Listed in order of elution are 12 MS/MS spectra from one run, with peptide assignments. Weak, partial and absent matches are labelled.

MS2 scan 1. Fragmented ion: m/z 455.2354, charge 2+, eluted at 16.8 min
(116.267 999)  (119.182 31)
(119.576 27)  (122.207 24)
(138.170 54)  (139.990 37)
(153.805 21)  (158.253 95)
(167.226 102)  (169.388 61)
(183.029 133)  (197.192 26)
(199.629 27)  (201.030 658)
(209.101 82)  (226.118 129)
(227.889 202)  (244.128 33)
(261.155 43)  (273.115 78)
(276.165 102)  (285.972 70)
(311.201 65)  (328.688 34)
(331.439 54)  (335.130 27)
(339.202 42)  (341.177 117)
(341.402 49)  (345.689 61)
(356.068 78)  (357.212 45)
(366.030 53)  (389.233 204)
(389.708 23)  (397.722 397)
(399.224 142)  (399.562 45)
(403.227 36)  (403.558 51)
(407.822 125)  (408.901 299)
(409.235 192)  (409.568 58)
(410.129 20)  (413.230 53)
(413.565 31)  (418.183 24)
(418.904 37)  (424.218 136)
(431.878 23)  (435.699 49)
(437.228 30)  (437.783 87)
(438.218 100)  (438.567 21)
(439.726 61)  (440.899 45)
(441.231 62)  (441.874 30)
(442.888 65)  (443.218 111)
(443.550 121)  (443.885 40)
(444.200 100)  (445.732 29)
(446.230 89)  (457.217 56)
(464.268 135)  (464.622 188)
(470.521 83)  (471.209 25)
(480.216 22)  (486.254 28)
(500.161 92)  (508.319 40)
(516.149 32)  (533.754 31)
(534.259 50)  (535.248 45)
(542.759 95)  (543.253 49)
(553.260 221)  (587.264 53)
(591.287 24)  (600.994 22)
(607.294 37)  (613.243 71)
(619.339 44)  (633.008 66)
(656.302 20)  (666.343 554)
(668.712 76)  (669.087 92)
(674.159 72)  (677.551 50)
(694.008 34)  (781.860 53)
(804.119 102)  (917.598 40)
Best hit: N[Deamidated]KLEYGGK, 0.98
Elemental formula: C40H64N10O14
Matched peaks:
261.155 → y3 +GGK
424.218 → y4 +Y
553.260 → y5 +E
666.343 → y6 +L
397.722 → y7 2+ +K
244.128 → b2 +N[Deamidated]K
357.212 → b3 +L
486.254 → b4 +E
535.248 → y5-H2O
226.118 → b2-H2O
339.202 → b3-H2O
446.230 → parent-H2O 2+

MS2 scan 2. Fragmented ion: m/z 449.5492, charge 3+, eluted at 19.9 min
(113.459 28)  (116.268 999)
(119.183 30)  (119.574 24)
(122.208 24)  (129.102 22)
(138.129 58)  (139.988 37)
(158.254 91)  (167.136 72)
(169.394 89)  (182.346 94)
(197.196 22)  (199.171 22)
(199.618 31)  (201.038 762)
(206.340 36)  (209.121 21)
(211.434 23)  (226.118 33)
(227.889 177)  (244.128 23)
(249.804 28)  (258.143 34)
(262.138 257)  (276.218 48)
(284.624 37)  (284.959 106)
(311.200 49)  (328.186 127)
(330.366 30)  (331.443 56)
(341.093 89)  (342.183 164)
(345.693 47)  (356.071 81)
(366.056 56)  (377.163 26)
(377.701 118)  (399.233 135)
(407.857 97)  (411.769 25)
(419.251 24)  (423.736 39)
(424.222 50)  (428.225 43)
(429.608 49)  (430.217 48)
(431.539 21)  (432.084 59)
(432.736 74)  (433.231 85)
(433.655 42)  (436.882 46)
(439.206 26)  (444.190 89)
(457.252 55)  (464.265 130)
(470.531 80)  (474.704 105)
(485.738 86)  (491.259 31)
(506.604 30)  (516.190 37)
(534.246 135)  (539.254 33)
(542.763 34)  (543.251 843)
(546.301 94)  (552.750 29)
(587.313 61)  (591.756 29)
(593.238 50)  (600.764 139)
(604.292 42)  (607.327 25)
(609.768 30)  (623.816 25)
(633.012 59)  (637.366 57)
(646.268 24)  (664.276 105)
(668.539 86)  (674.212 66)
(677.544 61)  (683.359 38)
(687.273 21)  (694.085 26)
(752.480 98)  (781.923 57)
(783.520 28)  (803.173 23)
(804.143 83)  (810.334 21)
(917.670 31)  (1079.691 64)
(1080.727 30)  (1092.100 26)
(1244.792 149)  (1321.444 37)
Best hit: RLEFHATN[Deamidated]DN[Deamidated]K, 0.99
Elemental formula: C57H87N17O21
Matched peaks:
262.138 → y2 +N[Deamidated]K
377.163 → y3 +D
593.238 → y5 +TN[Deamidated]
664.276 → y6 +A
474.704 → y8 2+ +FH
399.233 → b3 +RLE
546.301 → b4 +F
683.359 → b5 +H
342.183 → b5 2+
377.701 → b6 2+ +A
428.225 → b7 2+ +T
485.738 → b8 2+ +N[Deamidated]
543.251 → b9 2+ +D
600.764 → b10 2+ +N[Deamidated]
129.102 → y1-H2O
244.128 → y2-H2O
646.268 → y6-H2O
534.246 → b9-H2O 2+
591.756 → b10-H2O 2+

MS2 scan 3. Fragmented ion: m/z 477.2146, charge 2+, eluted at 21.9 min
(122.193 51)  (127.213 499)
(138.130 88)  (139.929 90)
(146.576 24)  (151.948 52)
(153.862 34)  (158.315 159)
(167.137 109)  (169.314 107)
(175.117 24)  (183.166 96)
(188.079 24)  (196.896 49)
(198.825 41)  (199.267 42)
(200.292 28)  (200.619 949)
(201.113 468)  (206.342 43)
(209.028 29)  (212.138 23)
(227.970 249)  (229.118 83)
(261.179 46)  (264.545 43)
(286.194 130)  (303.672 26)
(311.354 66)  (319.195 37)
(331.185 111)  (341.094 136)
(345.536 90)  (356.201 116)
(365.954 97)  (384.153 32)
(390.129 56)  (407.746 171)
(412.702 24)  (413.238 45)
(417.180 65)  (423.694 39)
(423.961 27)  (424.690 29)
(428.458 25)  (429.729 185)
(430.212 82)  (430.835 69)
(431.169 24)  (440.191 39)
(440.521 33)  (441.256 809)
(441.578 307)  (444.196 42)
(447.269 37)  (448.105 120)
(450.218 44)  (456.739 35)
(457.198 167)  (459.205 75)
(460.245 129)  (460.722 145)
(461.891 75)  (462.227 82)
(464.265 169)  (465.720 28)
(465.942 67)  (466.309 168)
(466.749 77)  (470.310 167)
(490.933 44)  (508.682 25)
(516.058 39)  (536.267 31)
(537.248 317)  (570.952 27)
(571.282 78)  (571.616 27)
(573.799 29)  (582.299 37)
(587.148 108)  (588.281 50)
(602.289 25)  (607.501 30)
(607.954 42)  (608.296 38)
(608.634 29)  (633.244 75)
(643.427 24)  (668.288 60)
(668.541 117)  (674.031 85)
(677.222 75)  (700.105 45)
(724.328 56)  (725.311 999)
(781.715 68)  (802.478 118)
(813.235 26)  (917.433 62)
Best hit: DLGMSN[Deamidated]TSK, 0.35
Matched peaks:
450.218 → y4
537.248 → y5 +S
668.288 → y6 +M
725.311 → y7 +G
229.118 → b2 +DL
417.180 → b4 +GM

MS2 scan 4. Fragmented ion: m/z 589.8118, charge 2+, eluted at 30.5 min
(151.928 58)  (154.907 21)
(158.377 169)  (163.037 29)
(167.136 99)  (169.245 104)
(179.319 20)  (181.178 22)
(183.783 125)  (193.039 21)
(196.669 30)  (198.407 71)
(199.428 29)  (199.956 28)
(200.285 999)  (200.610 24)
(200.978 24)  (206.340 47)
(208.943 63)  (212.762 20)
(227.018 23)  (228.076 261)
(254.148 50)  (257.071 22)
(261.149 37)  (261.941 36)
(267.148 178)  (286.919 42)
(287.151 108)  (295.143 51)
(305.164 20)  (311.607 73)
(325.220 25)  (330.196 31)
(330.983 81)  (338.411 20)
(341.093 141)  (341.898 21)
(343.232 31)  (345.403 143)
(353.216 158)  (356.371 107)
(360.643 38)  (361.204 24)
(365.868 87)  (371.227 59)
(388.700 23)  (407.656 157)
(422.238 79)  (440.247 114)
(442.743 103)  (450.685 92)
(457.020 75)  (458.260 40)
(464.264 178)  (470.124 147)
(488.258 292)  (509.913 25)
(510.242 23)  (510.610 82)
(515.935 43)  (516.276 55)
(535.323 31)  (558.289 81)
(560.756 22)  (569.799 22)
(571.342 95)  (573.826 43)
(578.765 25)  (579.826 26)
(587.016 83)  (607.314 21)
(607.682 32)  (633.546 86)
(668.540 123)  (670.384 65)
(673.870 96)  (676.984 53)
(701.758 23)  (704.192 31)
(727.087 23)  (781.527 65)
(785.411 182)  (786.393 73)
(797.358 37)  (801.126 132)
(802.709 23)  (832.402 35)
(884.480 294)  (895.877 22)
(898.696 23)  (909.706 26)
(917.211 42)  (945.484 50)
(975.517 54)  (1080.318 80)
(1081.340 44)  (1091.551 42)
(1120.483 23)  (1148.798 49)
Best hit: FFVDSHVISK, 0.80
Matched peaks:
670.384 → y6
785.411 → y7 +D
884.480 → y8 +V
442.743 → y8 2+
516.276 → y9 2+ +F
295.143 → b2 +FF
832.402 → b7
945.484 → b8 +I
267.148 → a2

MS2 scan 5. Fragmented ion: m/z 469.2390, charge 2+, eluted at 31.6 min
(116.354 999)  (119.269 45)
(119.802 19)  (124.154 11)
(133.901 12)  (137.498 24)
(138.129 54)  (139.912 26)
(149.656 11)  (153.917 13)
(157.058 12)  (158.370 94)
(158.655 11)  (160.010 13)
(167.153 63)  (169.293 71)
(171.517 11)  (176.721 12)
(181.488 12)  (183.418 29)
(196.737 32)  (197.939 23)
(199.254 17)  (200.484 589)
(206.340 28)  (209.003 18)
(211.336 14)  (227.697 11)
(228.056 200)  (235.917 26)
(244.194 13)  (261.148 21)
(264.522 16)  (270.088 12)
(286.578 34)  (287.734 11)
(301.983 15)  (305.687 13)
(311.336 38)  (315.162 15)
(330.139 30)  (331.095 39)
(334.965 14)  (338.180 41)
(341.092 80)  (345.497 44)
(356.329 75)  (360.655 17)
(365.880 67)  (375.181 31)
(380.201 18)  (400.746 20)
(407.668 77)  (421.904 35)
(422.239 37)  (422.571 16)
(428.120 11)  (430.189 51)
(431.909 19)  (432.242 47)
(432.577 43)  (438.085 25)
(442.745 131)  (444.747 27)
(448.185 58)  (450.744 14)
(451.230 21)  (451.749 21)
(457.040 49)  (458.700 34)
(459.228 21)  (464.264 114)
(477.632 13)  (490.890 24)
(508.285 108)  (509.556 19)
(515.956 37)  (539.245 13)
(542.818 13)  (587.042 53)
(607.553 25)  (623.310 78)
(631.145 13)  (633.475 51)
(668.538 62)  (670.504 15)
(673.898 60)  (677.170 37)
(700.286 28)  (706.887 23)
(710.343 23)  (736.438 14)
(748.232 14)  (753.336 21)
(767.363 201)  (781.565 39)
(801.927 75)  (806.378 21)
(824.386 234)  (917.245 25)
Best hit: IGGSDGLYR, 0.90
Elemental formula: C40H64N12O14
Protein match: Ommochrome-binding protein-like (A0A8R2AL74)
Matched peaks:
338.180 → y2 +YR
508.285 → y4 +GL
623.310 → y5 +D
710.343 → y6 +S
767.363 → y7 +G
824.386 → y8 +G
315.162 → b4
430.189 → b5 +D
375.181 → y7-H2O 2+
806.378 → y8-H2O

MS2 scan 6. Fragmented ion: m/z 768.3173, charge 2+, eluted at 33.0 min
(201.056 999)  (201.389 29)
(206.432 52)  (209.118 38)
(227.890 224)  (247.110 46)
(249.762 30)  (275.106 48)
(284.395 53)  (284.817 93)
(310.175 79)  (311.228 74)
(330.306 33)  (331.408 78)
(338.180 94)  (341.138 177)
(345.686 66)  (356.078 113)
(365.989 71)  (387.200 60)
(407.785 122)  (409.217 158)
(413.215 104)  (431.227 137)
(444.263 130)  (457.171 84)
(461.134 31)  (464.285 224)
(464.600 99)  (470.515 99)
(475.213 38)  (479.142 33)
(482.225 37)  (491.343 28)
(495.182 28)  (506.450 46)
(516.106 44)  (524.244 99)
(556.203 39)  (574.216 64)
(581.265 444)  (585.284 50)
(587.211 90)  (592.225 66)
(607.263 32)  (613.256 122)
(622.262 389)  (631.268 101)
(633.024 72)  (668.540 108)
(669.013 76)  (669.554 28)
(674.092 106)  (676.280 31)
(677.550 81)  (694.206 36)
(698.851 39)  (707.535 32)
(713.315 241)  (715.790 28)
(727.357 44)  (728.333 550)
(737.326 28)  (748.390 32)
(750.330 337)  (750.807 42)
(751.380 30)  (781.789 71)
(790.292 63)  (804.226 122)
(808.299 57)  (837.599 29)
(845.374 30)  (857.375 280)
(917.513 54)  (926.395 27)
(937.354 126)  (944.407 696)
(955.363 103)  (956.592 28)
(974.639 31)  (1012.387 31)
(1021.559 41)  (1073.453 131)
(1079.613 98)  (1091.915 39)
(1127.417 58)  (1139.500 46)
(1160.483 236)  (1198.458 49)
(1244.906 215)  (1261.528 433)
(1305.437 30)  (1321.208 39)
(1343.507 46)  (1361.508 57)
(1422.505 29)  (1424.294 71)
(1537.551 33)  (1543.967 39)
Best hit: IC[+58.0055]TSESEFGN[+0.9840]AYR, 0.90
Matched peaks:
338.180 → y2 +YR
409.217 → y3 +A
524.244 → y4 +N[+0.9840]
581.265 → y5 +G
728.333 → y6 +F
857.375 → y7 +E
944.407 → y8 +S
1073.453 → y9 +E
1160.483 → y10 +S
1261.528 → y11 +T
631.268 → y11 2+
275.106 → b2 +IC[+58.0055]
592.225 → b5 +TSE
808.299 → b7 +SE
955.363 → b8 +F
1012.387 → b9 +G
1127.417 → b10 +N[+0.9840]
1198.458 → b11 +A
1361.508 → b12 +Y
926.395 → y8-H2O
622.262 → y11-H2O 2+
574.216 → b5-H2O
790.292 → b7-H2O
937.354 → b8-H2O
1343.507 → b12-H2O
247.110 → a2
479.142 → int(C[+58.0055]TSE)

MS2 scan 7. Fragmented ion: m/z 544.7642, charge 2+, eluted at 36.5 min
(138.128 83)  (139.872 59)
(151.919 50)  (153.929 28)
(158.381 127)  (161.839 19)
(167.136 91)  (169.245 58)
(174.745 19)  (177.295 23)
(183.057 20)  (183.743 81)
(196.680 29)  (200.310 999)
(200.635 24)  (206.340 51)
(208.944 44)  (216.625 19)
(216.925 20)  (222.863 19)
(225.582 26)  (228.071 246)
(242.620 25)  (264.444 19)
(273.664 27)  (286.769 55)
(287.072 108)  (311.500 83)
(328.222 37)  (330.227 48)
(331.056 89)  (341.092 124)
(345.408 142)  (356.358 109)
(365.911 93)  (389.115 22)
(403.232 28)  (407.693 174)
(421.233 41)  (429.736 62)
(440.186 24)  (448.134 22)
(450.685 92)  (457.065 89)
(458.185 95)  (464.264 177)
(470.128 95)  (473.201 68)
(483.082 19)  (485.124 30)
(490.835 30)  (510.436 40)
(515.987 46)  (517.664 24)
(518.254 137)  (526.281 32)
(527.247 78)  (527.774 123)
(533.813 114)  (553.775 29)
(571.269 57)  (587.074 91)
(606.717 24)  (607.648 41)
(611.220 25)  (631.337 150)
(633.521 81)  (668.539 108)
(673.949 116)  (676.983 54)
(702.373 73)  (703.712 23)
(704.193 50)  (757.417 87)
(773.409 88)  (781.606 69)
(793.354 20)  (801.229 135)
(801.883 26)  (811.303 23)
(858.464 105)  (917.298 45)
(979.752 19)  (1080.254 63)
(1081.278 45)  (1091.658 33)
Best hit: N[Deamidated]AEAAIDIN[Deamidated]R, 0.60
Matched peaks:
403.232 → y3 +IN[Deamidated]R
518.254 → y4 +D
631.337 → y5 +I
702.373 → y6 +A
773.409 → y7 +A
458.185 → b5
571.269 → b6 +I

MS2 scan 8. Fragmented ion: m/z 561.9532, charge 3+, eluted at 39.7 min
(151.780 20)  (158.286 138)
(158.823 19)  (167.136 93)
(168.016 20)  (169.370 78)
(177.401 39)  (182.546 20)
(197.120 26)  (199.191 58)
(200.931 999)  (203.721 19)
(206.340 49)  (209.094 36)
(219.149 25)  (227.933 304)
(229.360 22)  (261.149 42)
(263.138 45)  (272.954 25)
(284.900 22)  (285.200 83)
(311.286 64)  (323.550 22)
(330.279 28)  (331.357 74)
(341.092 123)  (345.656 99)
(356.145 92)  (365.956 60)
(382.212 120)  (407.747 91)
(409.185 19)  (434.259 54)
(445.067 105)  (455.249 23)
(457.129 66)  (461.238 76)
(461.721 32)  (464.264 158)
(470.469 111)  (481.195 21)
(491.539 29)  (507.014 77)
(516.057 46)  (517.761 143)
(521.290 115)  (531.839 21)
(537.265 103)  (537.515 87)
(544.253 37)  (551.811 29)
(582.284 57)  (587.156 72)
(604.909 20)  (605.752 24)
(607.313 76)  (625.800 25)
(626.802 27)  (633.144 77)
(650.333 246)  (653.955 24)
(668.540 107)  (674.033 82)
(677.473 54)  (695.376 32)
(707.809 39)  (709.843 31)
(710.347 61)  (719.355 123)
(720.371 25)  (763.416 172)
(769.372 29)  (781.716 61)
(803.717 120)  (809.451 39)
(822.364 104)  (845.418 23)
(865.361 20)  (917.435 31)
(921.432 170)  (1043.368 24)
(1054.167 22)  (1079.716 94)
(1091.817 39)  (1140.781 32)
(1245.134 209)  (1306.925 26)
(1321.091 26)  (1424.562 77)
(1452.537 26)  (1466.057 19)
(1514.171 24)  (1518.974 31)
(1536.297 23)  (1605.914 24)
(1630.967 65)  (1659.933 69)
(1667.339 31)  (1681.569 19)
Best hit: FVYAPDQ[Deamidated]VIESSVTK, 0.75
Matched peaks:
434.259 → y4
521.290 → y5 +S
261.149 → y5 2+
650.333 → y6 +E
763.416 → y7 +I
382.212 → y7 2+
719.355 → y13 2+
822.364 → b7
921.432 → b8 +V
710.347 → y13-H2O 2+
219.149 → a2

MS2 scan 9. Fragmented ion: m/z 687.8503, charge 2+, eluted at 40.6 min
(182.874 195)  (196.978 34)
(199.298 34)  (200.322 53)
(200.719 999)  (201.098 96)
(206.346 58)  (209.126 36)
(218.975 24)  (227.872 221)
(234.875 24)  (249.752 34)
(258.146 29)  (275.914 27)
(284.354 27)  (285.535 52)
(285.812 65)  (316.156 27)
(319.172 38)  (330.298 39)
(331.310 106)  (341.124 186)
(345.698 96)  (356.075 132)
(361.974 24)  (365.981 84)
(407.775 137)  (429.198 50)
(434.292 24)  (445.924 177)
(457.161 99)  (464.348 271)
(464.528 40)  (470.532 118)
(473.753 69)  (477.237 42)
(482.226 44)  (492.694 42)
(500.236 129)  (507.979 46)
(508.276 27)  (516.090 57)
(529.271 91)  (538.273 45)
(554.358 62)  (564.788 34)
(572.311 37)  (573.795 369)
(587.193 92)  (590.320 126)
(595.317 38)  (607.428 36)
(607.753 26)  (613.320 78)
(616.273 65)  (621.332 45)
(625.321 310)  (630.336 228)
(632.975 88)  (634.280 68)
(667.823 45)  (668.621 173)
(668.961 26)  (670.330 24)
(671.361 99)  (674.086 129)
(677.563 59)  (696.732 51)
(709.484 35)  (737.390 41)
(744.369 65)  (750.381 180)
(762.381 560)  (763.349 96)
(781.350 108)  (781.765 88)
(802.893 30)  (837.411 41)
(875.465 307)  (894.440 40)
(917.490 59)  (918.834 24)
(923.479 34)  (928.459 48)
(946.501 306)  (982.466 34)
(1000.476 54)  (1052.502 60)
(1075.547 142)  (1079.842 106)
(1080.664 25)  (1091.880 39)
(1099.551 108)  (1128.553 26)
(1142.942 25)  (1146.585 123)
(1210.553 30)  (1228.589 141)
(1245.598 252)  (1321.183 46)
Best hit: DLAEAIHSYVQ[Deamidated]K, 0.99
Elemental formula: C61H95N15O21
Matched peaks:
625.321 → y5
762.381 → y6 +H
875.465 → y7 +I
946.501 → y8 +A
473.753 → y8 2+
1075.547 → y9 +E
538.273 → y9 2+
1146.585 → y10 +A
573.795 → y10 2+
630.336 → y11 2+ +L
429.198 → b4
500.236 → b5 +A
613.320 → b6 +I
750.381 → b7 +H
837.411 → b8 +S
1000.476 → b9 +Y
1099.551 → b10 +V
1228.589 → b11 +Q[Deamidated]
258.146 → y2-H2O
744.369 → y6-H2O
529.271 → y9-H2O 2+
564.788 → y10-H2O 2+
621.332 → y11-H2O 2+
482.226 → b5-H2O
982.466 → b9-H2O

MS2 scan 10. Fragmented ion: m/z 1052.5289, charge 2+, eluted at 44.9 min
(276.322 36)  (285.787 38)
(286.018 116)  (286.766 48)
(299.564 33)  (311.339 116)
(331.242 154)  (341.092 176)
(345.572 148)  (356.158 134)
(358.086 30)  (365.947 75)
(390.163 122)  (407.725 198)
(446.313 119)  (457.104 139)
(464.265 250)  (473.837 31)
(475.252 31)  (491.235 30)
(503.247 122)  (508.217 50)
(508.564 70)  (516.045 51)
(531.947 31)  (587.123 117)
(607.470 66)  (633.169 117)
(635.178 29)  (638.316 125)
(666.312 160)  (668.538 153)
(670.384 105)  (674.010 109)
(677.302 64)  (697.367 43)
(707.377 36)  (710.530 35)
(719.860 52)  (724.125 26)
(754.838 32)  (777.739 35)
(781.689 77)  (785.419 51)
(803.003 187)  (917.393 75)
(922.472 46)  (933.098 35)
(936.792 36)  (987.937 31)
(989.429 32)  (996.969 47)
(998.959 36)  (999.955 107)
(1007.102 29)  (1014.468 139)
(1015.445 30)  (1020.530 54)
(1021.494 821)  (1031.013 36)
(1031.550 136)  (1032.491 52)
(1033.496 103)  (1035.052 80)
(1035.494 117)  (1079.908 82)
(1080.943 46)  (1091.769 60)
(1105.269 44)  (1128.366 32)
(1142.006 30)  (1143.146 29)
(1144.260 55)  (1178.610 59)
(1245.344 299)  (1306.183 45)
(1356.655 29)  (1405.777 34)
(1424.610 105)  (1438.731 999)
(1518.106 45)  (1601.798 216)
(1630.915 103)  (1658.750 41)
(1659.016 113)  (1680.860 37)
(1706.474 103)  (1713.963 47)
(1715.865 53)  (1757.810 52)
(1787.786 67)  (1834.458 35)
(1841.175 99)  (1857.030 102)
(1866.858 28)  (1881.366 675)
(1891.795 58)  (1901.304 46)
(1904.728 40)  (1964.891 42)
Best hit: PYEIYPYFFVDSHVISK, 0.99
Elemental formula: C104H142N20O27
Matched peaks:
670.384 → y6
785.419 → y7 +D
1031.550 → y9 +FV
1178.610 → y10 +F
1438.731 → y12 +PY
719.860 → y12 2+
1601.798 → y13 +Y
922.472 → y15 2+ +EI
390.163 → b3 +PYE
503.247 → b4 +I
666.312 → b5 +Y
1658.750 → b13
1757.810 → b14 +V
475.252 → a4
638.316 → a5

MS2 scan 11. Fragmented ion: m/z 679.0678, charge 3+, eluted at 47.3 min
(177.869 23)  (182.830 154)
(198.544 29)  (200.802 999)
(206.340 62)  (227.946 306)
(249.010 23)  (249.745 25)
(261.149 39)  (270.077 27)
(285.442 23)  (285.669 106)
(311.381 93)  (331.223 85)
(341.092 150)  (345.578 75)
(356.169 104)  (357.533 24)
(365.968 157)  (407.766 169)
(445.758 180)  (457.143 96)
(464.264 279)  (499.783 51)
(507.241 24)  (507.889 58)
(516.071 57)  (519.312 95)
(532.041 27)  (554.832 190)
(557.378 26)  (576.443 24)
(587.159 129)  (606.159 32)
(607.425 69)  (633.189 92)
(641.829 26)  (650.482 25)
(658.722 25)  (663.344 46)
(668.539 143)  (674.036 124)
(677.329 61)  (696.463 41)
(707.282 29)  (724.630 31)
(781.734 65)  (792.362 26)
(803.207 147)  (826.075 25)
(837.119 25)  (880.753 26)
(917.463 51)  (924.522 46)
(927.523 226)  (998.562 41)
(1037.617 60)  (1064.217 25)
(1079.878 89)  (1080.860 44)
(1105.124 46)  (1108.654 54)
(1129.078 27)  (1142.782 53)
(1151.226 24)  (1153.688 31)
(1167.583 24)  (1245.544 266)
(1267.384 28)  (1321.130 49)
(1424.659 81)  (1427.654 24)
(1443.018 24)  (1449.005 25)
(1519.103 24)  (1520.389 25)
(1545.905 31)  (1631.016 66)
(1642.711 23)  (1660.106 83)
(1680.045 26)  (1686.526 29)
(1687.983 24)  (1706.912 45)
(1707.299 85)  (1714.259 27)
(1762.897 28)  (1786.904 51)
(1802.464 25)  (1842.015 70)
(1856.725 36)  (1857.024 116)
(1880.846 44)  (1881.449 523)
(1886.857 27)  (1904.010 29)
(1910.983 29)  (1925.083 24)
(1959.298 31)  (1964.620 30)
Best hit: PLVVTSLDVIAPSDAGIVIR, 0.35
Matched peaks:
557.378 → y5
927.523 → y9
464.264 → y9 2+
998.562 → y10 +A
499.783 → y10 2+
924.522 → b9
1037.617 → b10 +I
1108.654 → b11 +A

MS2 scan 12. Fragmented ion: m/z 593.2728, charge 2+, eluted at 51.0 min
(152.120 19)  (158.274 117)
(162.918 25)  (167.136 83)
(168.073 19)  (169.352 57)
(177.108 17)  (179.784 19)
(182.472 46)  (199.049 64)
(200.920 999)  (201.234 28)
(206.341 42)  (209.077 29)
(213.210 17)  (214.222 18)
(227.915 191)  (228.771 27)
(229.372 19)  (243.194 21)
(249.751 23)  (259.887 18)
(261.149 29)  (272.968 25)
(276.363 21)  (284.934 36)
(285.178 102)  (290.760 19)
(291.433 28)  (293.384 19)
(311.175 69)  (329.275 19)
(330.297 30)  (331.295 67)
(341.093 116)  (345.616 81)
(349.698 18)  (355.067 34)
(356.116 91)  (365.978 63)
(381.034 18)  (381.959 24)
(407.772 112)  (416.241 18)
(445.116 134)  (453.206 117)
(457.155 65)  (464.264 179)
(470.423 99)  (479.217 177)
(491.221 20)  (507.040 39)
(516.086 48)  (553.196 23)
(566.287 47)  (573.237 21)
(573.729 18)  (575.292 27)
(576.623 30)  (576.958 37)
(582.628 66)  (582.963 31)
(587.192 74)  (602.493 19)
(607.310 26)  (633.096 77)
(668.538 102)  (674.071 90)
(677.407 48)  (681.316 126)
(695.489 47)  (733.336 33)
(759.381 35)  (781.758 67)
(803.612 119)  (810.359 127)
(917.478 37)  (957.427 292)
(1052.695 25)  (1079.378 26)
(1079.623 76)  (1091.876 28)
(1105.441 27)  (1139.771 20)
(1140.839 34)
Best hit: DIFQ[Deamidated]DIYDR, 0.99
Elemental formula: C53H76N12O19
Protein match: Isocitrate dehydrogenase [NADP] (692823, Q2F681)
Matched peaks:
453.206 → y3 +YDR
566.287 → y4 +I
681.316 → y5 +D
810.359 → y6 +Q[Deamidated]
957.427 → y7 +F
479.217 → y7 2+
733.336 → b6

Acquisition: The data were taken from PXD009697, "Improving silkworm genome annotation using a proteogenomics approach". Organism(s): Bombyx mori. Proteins extracted, separated by SDS-PAGE, in-gel digested; peptides analysed by shotgun nanoflow LC-MS/MS on an Ettan MDLC system coupled to an LTQ-Orbitrap. The digesting enzyme was trypsin. What were the spectra measured on? LTQ Orbitrap.